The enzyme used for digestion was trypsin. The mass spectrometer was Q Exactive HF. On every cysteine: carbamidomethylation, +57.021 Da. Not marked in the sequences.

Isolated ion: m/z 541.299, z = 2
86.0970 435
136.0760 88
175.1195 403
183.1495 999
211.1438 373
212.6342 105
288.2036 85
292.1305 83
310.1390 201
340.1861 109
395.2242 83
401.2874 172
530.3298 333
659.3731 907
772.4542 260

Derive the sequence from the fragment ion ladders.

For the precursor at m/z 541.299 in charge state 2+, the neutral mass is 1080.583 Da.

From the C-terminus, the y series, with water plus one proton (19.018) as its origin:
y1 175.1195: +156.1017 = R
y2 288.2036: +113.0841 = L/I
y3 401.2874: +113.0838 = L/I
y4 530.3298: +129.0424 = E
y5 659.3731: +129.0433 = E
y6 772.4542: +113.0811 = L/I
From: last y ion; to: whole peptide (MH+); difference: 309.14 = an unassigned stretch

What the steps support is [gap 309.14]LEELLR; they leave the rest open. Read L as L or I.

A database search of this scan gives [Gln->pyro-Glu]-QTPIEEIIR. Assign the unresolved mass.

309.14 = [Gln->pyro-Glu]-QTP (calculated 309.132)
Its calculated mass is 1080.582 Da, and the precursor gives 1080.583.

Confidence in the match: firm, 99%
Peak identities: 175.1195 [y1], 288.2036 [y2], 401.2874 [y3], 530.3298 [y4], 659.3731 [y5], 772.4542 [y6], 310.1390 [b3], 292.1305 [b3-H2O], 183.1495 [PI-CO internal], 211.1438 [PI internal], 340.1861 [PIE internal], 86.0970 [imm. L/I]